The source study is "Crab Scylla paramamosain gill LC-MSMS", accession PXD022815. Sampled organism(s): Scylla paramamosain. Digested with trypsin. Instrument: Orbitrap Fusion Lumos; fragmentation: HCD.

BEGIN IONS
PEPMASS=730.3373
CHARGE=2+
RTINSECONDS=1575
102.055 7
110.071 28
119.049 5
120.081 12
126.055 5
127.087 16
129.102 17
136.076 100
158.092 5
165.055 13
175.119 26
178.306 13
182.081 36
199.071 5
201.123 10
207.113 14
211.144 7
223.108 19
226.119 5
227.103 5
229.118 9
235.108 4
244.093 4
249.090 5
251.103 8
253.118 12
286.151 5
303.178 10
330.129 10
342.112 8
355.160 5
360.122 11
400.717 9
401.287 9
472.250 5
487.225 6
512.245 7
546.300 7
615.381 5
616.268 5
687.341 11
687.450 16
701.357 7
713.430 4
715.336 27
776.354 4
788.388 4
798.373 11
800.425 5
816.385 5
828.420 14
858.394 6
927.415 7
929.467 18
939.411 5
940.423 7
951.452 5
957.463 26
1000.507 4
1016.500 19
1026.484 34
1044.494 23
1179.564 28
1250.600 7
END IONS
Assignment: VESRNELESYAY 99%
Modifications: none | Chemical formula: C63H94N16O24 | Share of listed intensity explained: 47% | Cleavages seen: 8 of 11 | Neutral mass: 1458.660 Da | Stretches of unproven order: V1-E2, S3-R4, N5-E6
Explained peaks:
- 102.055: immonium E
- 136.076: immonium Y
- 182.081: y(1)
- 201.123: a(2)
- 229.118: b(2)
- 235.108: y(2)-H2O
- 253.118: y(2)
- 472.250: b(4)
- 487.225: internal ESRN
- 687.341: a(6)
- 715.336: b(6)
- 800.425: a(7)
- 828.420: b(7)
- 929.467: a(8)
- 957.463: b(8)
- 1016.500: a(9)
- 1026.484: b(9)-H2O
- 1044.494: b(9)